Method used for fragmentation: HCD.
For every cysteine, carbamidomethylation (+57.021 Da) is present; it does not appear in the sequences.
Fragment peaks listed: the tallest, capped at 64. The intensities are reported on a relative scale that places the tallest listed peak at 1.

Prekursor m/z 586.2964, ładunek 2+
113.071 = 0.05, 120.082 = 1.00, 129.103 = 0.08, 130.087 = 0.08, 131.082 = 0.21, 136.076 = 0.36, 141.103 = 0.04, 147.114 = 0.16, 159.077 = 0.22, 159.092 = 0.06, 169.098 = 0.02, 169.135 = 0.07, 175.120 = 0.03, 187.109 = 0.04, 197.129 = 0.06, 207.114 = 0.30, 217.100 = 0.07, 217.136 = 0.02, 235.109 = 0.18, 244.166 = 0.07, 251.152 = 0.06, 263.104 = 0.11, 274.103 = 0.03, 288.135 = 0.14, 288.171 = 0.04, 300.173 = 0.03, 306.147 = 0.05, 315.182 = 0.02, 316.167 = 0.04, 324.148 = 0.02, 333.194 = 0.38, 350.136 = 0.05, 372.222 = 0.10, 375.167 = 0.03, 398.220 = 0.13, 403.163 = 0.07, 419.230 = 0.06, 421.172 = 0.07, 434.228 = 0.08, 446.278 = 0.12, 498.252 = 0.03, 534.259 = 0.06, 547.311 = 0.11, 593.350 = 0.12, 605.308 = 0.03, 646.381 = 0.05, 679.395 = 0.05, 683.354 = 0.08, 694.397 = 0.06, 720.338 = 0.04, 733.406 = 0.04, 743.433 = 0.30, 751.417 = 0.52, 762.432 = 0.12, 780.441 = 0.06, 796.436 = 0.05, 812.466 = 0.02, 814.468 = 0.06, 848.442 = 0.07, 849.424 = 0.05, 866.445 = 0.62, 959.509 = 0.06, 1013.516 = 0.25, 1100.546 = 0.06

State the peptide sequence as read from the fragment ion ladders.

In neutral form, the 2+ precursor at m/z 586.2964 has a mass of 1170.578 Da.

Series: y; read from: C-terminus; start: water plus a proton (19.018):
y1 147.114: +128.096 = K
y2 333.194: +186.080 = W
y3 446.278: +113.084 = L/I
y4 593.350: +147.072 = F
y5 694.397: +101.047 = T
y6 751.417: +57.020 = G
y7 866.445: +115.028 = D
y8 1013.516: +147.071 = F
y9 1100.546: +87.030 = S
Step from the final y ion to the whole peptide (MH+): 71.04 = A

b series, N-terminal end first, starting from the mass of a proton (1.007):
b2 159.077: +158.070 = a gap that fits A + S, or G + T (order open)
b3 306.147: +147.070 = F
b4 421.172: +115.025 = D

The peptide ASFDGTFLWK is the match, with a theoretical mass of 1170.571 Da. The masses do not tell L from I, so that choice is not read from the ladders.

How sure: very strong
Labelled peaks:
  147.114 y1
  333.194 y2
  446.278 y3
  593.350 y4
  694.397 y5
  751.417 y6
  866.445 y7
  1013.516 y8
  1100.546 y9
  159.077 b2
  306.147 b3
  421.172 b4
  129.103 y1-H2O
  130.087 y1-NH3
  315.182 y2-H2O
  316.167 y2-NH3
  733.406 y6-H2O
  848.442 y7-H2O
  849.424 y7-NH3
  498.252 y8-H2O²⁺
  288.135 b3-H2O
  403.163 b4-H2O
  131.082 a2
  207.114 internal-SF-CO
  217.100 internal-SF-H2O
  235.109 internal-SF
  263.104 internal-FD
  274.103 internal-DGT
  300.173 internal-LW
  350.136 internal-SFD
  419.230 internal-GTFL
  120.082 immonium F
  159.092 immonium W